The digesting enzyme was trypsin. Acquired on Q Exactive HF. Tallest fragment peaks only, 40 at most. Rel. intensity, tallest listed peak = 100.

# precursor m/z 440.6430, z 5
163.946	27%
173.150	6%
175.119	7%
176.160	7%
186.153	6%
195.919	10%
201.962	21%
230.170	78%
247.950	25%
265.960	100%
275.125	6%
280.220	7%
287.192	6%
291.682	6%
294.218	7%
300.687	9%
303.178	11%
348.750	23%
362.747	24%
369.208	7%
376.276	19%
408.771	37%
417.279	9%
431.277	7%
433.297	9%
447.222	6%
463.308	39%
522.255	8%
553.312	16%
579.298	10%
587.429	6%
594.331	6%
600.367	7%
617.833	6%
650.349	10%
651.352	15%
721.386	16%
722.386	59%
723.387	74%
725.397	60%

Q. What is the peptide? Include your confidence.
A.
  [+229.1629]-K[+229.1629]HHEDEIDHHSK[+229.1629], firm, 99%

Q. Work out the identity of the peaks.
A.
tag ion	230.170
y(3)-H2O++	291.682
b(1)++	294.218
y(3)++	300.687
b(2)++	362.747
b(5)+++	369.208
y(1)	376.276
b(3)++	431.277
y(2)	463.308
b(5)++	553.312
b(1)	587.429
y(3)	600.367
b(6)++	617.833

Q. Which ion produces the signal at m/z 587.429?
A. Peak at m/z 587.429, assigned b(1): the first residue (K), charge 1+.

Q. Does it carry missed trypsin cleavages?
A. Number missed: 1, directly after K1.

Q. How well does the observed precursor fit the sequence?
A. The computed m/z is 440.6433; the error is therefore -0.7 ppm.